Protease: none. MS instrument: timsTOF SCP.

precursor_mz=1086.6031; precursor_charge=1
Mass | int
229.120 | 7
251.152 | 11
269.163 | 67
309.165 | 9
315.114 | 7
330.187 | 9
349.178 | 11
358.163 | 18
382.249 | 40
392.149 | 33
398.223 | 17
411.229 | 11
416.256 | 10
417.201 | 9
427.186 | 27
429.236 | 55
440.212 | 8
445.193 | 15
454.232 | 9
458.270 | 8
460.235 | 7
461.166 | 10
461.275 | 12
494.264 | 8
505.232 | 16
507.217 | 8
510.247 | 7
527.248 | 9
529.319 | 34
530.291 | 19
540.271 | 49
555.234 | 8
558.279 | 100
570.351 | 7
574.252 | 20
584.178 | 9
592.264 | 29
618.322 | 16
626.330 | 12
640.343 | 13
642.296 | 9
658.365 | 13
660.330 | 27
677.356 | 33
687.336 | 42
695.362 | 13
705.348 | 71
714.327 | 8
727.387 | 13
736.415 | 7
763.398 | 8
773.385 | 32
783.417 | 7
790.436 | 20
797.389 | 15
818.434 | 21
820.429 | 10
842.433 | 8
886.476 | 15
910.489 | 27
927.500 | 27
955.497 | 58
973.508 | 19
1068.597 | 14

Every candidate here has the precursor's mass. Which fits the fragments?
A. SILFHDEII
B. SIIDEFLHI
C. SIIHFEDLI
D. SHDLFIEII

Candidate B: SIIDEFLHI. For the b and y ions, the match counts are 6 for A, 11 for B, 5 for C and 2 for D.

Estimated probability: 0.99
Interpreted peaks:
| m/z | ion |
|---|---|
| 229.120 | internal ID |
| 251.152 | y(2)-H2O |
| 269.163 | y(2) |
| 358.163 | internal IDE |
| 382.249 | y(3) |
| 392.149 | internal DEF |
| 398.223 | internal FLH |
| 411.229 | b(4)-H2O |
| 429.236 | b(4) |
| 505.232 | internal IDEF |
| 529.319 | y(4) |
| 530.291 | a(5) |
| 540.271 | b(5)-H2O |
| 558.279 | b(5) |
| 640.343 | y(5)-H2O |
| 658.365 | y(5) |
| 677.356 | a(6) |
| 687.336 | b(6)-H2O |
| 705.348 | b(6) |
| 773.385 | y(6) |
| 790.436 | a(7) |
| 818.434 | b(7) |
| 886.476 | y(7) |
| 927.500 | a(8) |
| 955.497 | b(8) |
| 1068.597 | precursor-H2O |